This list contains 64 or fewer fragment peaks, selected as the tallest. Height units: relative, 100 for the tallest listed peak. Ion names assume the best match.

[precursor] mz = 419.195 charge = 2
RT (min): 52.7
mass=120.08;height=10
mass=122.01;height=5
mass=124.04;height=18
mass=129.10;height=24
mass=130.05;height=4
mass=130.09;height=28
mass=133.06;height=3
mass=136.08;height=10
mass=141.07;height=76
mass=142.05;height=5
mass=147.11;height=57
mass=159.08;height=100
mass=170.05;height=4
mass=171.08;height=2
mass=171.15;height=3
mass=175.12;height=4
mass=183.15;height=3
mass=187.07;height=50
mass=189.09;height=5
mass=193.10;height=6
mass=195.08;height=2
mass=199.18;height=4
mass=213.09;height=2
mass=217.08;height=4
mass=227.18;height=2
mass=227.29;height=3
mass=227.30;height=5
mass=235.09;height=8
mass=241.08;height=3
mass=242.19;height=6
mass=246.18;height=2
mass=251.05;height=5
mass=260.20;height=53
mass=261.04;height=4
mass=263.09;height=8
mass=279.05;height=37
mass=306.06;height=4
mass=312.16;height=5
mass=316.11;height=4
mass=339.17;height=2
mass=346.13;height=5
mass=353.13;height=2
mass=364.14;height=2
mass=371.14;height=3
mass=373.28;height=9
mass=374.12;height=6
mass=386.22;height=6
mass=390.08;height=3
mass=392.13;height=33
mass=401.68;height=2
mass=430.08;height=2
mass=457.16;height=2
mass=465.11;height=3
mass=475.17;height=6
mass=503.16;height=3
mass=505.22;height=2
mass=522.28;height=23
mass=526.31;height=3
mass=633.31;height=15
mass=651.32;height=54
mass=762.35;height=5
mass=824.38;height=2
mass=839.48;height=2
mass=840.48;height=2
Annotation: 159.08 a2, 147.11 y1, 651.32 y5, 260.20 y2, 187.07 b2, 279.05 internal EC[Methylthio], 392.13 internal EC[Methylthio]I, 130.09 y1-NH3, 129.10 y1-H2O, 522.28 y4, 633.31 y5-H2O, 373.28 y3, 263.09 internal C[Methylthio]I, 235.09 internal C[Methylthio]I-CO, 374.12 internal EC[Methylthio]I-H2O, 242.19 y2-H2O, 251.05 internal EC[Methylthio]-CO, 762.35 y6-H2O, 199.18 internal II-CO, 316.11 b3, 261.04 internal EC[Methylthio]-H2O, 465.11 b4, 227.18 internal II, 505.22 internal EC[Methylthio]II
What it could be:
#1 GEEC[Methylthio]IIK [0.99]
PTMs: methylthio (MMTS) blocking on C4 | Elemental formula: C34H60N8O12S2 | Calculated mass: 836.3772 Da | Matched intensity: 69% | Measured neutral mass: 836.375 Da | Order not shown by the fragments: G1-E2

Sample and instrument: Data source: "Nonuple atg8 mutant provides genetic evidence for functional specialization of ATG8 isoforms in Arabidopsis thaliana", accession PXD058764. Species: Arabidopsis thaliana. The sample: strain: Col-0; material: seedlings, 7-day-old; extract: streptavidin pull-down of biotinylated proteins, on-bead trypsin digest. Proteins were digested with trypsin. Mass spectrometer: Orbitrap Exploris 480. Fragmentation method: HCD.